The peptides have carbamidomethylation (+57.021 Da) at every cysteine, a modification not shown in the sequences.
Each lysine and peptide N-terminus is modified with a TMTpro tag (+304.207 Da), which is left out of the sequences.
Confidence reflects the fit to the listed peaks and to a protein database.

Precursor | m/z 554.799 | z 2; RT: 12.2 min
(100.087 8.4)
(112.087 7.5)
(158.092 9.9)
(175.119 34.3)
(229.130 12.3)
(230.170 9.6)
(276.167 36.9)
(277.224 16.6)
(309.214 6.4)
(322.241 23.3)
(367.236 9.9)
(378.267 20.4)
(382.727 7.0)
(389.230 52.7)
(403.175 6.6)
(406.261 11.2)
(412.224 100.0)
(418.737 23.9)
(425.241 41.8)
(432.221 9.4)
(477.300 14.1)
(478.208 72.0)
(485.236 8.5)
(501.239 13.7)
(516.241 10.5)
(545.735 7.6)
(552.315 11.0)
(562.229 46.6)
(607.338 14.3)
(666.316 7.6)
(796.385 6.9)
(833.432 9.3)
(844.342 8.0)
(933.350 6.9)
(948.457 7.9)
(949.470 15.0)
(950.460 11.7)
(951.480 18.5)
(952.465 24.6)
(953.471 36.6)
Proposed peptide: SGGTPETR (0.90)
Molecular formula: C39[13C]7H78N12[15N]2O17 | Calculated mass: 1107.5845 Da | Share of listed intensity explained: 15% | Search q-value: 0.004 | Measured neutral mass: 1107.583 Da | Order not fixed by the main ion series: S1-T4, P5-E6
Fragment assignments: 175.119 [y1+] | 276.167 [y2+] | 607.338 [b4+] | 833.432 [b6+] | 158.092 [y1-NH3+] | 485.236 [y4-NH3+] | 112.087 [imm R-NH3]

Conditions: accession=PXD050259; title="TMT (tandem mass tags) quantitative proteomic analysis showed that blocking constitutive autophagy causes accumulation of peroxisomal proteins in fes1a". Origin (species): Arabidopsis thaliana. Sample details: material: seedlings; medium: MS solid medium. The digest was prepared with trypsin. Instrument used: Q Exactive HF. Fragmentation used: HCD.